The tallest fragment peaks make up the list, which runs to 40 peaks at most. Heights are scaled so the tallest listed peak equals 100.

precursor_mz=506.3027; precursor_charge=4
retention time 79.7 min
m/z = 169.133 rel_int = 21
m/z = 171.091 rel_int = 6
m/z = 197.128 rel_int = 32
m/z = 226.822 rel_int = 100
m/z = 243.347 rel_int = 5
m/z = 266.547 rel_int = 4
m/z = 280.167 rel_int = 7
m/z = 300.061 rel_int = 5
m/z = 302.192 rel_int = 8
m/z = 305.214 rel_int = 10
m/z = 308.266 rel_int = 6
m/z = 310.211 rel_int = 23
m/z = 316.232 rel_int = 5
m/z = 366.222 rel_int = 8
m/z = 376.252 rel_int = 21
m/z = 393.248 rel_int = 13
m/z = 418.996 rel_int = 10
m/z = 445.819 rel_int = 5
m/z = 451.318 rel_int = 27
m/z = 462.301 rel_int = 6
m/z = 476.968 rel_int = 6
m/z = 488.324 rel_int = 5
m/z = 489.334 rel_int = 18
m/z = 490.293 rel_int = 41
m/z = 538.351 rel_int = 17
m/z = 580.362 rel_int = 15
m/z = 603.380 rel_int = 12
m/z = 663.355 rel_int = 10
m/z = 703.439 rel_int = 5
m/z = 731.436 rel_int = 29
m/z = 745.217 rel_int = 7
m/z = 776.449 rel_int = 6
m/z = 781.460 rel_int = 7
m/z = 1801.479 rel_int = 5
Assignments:
451.32 y1+
580.36 y2+
376.25 b1+
490.29 b2+
603.38 b3+
731.44 b4+
462.30 a2+
703.44 a4+
310.21 int(PVL)
305.21 cleaved tag
Putative peptide: [TMTpro]-ANLQPVLITGMEK[TMTpro]
Est. probability: 99%
Next best: nothing close
PTMs: a TMTpro tag on the N-terminus and a TMTpro tag on K13 | Chemical formula: C78[13C]14H158N18[15N]4O25S | Intensity explained: 38% | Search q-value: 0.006 | Observed mass: 2021.182 Da

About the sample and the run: Digested with trypsin. Instrument: Orbitrap Fusion Lumos.